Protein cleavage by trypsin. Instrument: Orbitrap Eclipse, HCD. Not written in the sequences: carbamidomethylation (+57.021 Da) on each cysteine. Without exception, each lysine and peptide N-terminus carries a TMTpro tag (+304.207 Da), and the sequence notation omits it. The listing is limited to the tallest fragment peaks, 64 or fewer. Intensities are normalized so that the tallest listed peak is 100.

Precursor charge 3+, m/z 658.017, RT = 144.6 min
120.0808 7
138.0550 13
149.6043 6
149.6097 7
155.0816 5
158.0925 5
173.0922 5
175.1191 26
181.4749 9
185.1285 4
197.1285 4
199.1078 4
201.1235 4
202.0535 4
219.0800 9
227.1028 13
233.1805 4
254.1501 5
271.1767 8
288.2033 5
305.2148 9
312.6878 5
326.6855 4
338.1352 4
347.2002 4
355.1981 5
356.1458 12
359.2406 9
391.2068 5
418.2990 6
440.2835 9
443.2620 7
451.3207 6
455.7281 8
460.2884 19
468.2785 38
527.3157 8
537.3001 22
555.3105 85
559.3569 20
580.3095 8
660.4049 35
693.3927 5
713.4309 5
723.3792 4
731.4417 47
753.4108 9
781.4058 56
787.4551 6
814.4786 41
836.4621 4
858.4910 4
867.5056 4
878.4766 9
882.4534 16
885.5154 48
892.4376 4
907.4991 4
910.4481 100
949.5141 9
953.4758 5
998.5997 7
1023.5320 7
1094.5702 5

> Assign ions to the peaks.
175.12 = y1 +R; 288.20 = y2 +L; 359.24 = y3 +A; 460.29 = y4 +T; 559.36 = y5 +V; 660.40 = y6 +T; 731.44 = y7 +A; 878.48 = y8 +M[Oxidation]; 949.51 = y9 +A; 468.28 = b1 +Y; 555.31 = b2 +S; 781.41 = b4 +PE; 910.45 = b5 +E; 1023.53 = b6 +I; 1094.57 = b7 +A; 158.09 = y1-NH3; 271.18 = y2-NH3; 443.26 = y4-NH3; 713.43 = y7-H2O; 814.48 = y8-CH4SO; 885.52 = y9-CH4SO; 998.60 = y10-CH4SO; 537.30 = b2-H2O; 892.44 = b5-H2O; 440.28 = a1; 527.32 = a2; 753.41 = a4; 882.45 = a5; 155.08 = int AT-H2O; 173.09 = int AT; 185.13 = int IA; 199.11 = int PE-CO; 201.12 = int TV; 219.08 = int AM[Oxidation]; 227.10 = int PE; 338.14 = int PEE-H2O; 356.15 = int PEE; 305.21 = cleaved tag

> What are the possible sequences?
YSPEEIAM[Oxidation]ATVTALR
Reliability: 99%
Other possibilities: none in contention

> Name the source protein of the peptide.
Fructose-bisphosphate aldolase C (Aldoc, P05063, Mus musculus), residues 244 to 258.

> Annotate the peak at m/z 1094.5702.
Ion b7 is the peak at m/z 1094.5702: the first 7 residues (YSPEEIA), charge 1+.

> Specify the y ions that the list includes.
y1, y2, y3, y4, y5, y6, y7, y8 and y9.

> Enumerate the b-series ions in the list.
b1, b2, b4, b5, b6 and b7.